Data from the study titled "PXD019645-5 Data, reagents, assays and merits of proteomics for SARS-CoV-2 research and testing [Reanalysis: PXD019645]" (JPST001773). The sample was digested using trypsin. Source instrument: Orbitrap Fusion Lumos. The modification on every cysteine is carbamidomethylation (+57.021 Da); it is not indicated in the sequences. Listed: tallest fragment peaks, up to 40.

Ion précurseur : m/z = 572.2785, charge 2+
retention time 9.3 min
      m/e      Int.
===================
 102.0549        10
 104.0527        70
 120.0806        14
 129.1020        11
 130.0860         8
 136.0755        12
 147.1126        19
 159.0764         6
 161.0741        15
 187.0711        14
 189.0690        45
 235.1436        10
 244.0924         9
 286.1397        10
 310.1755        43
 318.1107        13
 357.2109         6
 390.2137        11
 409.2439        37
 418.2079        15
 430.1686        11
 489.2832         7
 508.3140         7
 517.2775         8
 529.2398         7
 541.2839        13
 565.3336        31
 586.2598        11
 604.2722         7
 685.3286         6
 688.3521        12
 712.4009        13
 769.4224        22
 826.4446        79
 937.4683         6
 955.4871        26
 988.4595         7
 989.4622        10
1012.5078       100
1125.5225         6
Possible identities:
1. MGEGGFGVVYK (confidence 0.99)
Modified residues: none | Elemental formula: C52H78N12O15S | Calculated mass: 1142.5430 Da | Precursor error: -0.5 ppm | Bond coverage: 10 of 10 | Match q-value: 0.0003
What each peak is: {"147.11": "y1", "310.18": "y2", "409.24": "y3", "508.31": "y4", "565.33": "y5", "712.40": "y6", "769.42": "y7", "826.44": "y8", "955.49": "y9", "1012.51": "y10", "189.07": "b2", "318.11": "b3", "129.10": "y1-H2O", "130.09": "y1-NH3", "937.47": "y9-H2O", "161.07": "a2", "159.08": "int. GE-CO", "187.07": "int. GE", "244.09": "int. GEG", "102.05": "Imm-E", "104.05": "Imm-M", "120.08": "Imm-F", "136.08": "Imm-Y"}